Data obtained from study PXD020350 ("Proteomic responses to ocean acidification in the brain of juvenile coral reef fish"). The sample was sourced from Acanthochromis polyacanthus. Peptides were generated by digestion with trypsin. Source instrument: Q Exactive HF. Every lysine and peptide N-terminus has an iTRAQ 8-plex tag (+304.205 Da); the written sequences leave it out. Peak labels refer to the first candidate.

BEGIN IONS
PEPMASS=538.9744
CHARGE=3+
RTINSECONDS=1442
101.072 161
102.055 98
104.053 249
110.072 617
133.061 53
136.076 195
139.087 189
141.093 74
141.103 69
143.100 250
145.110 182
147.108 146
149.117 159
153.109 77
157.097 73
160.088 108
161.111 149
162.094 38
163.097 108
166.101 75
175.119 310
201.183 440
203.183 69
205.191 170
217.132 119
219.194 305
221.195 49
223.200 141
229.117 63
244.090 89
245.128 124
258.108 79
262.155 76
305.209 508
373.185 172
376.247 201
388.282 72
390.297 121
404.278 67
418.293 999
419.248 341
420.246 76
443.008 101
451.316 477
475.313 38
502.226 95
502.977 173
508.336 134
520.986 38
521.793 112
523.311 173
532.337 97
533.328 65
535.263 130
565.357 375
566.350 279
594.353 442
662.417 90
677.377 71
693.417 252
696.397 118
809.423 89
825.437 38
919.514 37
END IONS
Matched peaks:
101.072,imm(Q)
102.055,imm(E)
104.053,imm(M)
305.209,intact tag
373.185,internal PFQ
390.297,a1
418.293,b1
451.316,y1
502.226,internal PFQE
508.336,y2
565.357,y3
662.417,b3
696.397,y4
825.437,y5
919.514,b5
Possible identities:
* IPFQEMGGK (secure)
Modified residues: only the fixed ones; Formula: C59[13C]14H119N17[15N]2O19S; Calculated mass: 1613.9061 Da; Precursor error: -2.9 ppm; Cleavages seen: 7 of 8; Precursor neutral mass: 1613.901 Da; Stretches of unproven order: P2-F3